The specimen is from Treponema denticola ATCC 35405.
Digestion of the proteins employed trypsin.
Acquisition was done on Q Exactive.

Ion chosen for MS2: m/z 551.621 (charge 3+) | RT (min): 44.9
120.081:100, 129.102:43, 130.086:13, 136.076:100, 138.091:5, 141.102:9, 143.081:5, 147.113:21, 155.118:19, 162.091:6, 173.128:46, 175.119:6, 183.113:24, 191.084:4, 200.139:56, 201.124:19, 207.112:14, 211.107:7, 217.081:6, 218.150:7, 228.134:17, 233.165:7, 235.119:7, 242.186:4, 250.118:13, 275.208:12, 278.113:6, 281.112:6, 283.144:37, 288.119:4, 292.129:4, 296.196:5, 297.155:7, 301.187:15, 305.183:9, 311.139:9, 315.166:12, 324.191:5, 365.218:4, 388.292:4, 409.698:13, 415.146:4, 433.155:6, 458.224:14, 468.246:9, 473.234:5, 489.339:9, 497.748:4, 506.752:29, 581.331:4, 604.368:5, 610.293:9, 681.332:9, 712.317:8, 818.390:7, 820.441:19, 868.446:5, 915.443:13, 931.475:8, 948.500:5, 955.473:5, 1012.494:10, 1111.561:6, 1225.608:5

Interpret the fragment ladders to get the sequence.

Converting the precursor at m/z 551.621 (3+) to neutral mass gives 1651.841 Da.

Series: y; read from: C-terminus; start: water plus a proton (19.018):
y1 147.113: +128.095 = K
y2 275.208: +128.095 = K
y3 388.292: +113.084 = L/I
y4 489.339: +101.047 = T
y5 604.368: +115.029 = D
y7 820.441: +216.073 = maybe D + T, or E + S; order not shown
y8 948.500: +128.059 = Q
y9 1111.561: +163.061 = Y
y10 1225.608: +114.047 = N
Remaining mass between the last y ion and MH+: 427.24 = a gap that this step does not resolve

Series: b; read from: N-terminus; start: a proton (1.007):
b2 228.134: +227.127 = maybe A + R, or L/I + N, or Q + V; order not shown
b3 315.166: +87.032 = S

b 315.166 plus y 1225.608 differs from the neutral mass plus two protons by 113.08 = L/I

Result: <gap 227.127>SLNYQ<gap 216.073>DTLKK, incomplete where a mass is shown. Read L as L or I.

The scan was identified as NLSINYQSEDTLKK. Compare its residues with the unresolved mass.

227.127 Da is NL, whose residues add up to 227.127.
216.073 Da is SE, whose residues add up to 216.075.
Total: 1651.842 Da calculated, 1651.841 Da from the precursor.

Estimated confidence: almost certain, 99%
Identified fragments: {"129.10": "y1-H2O", "130.09": "y1-NH3", "136.08": "imm Y", "147.11": "y1", "200.14": "a2", "211.11": "b2-NH3", "228.13": "b2", "275.21": "y2", "297.16": "b3-H2O", "315.17": "b3", "388.29": "y3", "433.16": "int(SEDT)", "489.34": "y4", "604.37": "y5", "820.44": "y7", "931.48": "y8-NH3", "948.50": "y8", "1111.56": "y9", "1225.61": "y10"}
Likely interfering peptide: YFISMPPHAHGDGPK, charge 3, m/z 551.93; its peaks: y3 301.19, b2 311.14, y5 473.23, y6 610.29, y7 681.33, y8 818.39, y9 915.44, y10 1012.49